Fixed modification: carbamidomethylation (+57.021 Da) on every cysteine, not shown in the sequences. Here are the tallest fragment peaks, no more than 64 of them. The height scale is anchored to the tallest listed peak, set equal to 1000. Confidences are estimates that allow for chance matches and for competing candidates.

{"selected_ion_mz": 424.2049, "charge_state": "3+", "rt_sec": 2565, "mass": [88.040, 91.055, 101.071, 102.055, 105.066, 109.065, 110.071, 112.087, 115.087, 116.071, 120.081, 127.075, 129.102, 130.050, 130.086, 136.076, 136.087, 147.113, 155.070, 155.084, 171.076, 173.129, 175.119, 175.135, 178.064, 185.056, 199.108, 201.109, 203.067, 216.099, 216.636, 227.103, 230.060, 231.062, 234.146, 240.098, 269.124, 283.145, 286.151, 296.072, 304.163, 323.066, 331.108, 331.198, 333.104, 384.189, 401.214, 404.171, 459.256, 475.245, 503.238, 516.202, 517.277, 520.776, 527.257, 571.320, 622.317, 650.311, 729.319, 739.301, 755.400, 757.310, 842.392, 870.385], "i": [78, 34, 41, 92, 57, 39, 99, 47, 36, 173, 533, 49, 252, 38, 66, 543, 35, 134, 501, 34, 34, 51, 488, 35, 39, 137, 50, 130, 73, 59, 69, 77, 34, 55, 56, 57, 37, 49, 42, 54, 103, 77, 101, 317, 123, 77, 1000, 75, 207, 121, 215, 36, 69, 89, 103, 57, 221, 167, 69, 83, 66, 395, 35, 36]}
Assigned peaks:
mz,ion
175.119,y1 +R
304.163,y2 +E
401.214,y3 +P
201.109,y3++
571.320,y5 +GI
755.400,y7 +PS
520.776,y9++ +ER
231.062,b2 +DS[Formyl]
516.202,b4 +ER
757.310,b7 +PSG
870.385,b8 +I
286.151,y2-H2O
384.189,y3-NH3
739.301,b7-H2O
88.040,a1
203.067,a2
729.319,a7
102.055,E immonium
112.087,R-NH3 immonium
Candidate sequences:
1) DS[Formyl]ERPSGIPER | 70%
2) [Formyl]-DSERPSGIPER | 15%
3) other | 15%
Positional isomers that this scan does not fully resolve.

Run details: The sample analysed here came from Homo sapiens. Sample details: material: wound fluid; clinical group: fingertip amputation wound; treatment: silicone finger cap. Enzymatic digestion was performed using trypsin. Spectra from Q Exactive HF.